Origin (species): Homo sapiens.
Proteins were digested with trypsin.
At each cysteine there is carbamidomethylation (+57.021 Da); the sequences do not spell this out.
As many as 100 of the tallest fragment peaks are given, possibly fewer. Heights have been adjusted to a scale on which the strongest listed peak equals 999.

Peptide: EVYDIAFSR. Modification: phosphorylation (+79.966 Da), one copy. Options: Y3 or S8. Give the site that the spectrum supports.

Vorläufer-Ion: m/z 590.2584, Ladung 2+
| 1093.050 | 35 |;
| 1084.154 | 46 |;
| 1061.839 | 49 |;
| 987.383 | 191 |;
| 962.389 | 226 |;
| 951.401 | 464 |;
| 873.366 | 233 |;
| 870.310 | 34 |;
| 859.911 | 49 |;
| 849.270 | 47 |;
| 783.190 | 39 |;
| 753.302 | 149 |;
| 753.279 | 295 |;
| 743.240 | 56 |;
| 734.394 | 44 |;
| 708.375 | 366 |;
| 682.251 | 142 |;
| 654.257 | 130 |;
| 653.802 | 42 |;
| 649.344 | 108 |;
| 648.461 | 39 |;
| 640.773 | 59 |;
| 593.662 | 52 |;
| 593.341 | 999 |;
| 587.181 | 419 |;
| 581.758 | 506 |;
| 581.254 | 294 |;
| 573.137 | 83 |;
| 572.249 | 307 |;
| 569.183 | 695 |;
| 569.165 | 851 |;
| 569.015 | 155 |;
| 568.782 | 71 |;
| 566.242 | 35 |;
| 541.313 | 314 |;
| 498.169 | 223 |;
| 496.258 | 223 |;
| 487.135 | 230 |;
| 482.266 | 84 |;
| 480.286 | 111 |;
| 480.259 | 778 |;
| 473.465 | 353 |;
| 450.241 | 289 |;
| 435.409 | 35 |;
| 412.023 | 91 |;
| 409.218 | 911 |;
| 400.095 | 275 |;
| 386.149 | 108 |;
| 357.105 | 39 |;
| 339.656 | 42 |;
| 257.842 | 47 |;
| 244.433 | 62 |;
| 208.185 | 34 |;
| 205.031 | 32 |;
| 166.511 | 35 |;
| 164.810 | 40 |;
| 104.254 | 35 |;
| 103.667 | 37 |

A modification at Y3 accounts for y3+ at 409.218, y4+ at 480.259 and y5+ at 593.341, whereas one at S8 does not. With the modification at Y3, the peptide reads EVY(+79.97)DIAFSR.

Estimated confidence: 99%
Fragment matches: 409.218 y3+, 480.259 y4+, 569.165 b4-H2O+, 581.254 prec-H2O++, 587.181 b4+, 593.341 y5+, 682.251 b5-H2O+, 708.375 y6+, 753.279 b6-H2O+, 951.401 y7+, 987.383 b8-H2O+